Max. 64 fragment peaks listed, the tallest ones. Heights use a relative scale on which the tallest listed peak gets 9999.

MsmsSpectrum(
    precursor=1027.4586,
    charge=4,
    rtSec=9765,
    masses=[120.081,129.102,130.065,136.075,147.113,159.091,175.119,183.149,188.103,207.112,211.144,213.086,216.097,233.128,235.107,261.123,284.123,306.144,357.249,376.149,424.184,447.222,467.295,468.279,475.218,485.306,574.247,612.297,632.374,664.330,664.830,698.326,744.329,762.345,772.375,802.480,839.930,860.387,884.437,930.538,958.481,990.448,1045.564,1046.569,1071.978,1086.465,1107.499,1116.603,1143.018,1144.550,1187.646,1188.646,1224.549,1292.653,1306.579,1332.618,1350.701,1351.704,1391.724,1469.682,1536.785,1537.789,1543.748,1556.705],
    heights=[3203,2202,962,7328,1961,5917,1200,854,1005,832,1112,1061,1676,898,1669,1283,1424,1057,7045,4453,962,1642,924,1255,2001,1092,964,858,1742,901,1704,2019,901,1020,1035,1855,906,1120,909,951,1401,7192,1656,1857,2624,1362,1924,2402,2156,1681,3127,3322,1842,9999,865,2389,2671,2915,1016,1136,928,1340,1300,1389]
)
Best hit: GVDSSNPM[Oxidation]FNVFANYYAAYPYYSHGMWFITQMYR
Conf.: highly likely, 90%
PTMs: oxidation on M8 | Molecular formula: C192H256N44O52S3 | Explained intensity: 38% | Measured neutral mass: 4105.805 Da | Order taken from the database: G1-Y15, P20-Y21, G25-M26, F28-I29, T30-Y33
Peak annotations: y1 175.119, y5 698.326, y7 958.481, y8 1144.550, y10 1332.618, y11 1469.682, y12 1556.705, y13++ 860.387, y15++ 990.448, y16++ 1071.978, y17++ 1107.499, y18++ 1143.018, y18+++ 762.345, y19++ 1224.549, a2 129.102, int. YAA 306.144, int. YPY 424.184, imm. F 120.081, imm. Y 136.075, imm. W 159.091

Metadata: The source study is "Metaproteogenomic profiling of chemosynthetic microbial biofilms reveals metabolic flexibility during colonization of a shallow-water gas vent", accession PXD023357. Sample details: organism: microbial mat metagenome (Epsilon- and Gammaproteobacteria); material: filamentous microbial biofilm; setting: shallow-water marine gas vent, about 3 m depth; extract: total protein, Laemmli buffer and urea, in-gel trypsin digest; method: label-free nanoLC-MS/MS, C18, Q Exactive HF, data-dependent acquisition. For digestion, trypsin was used.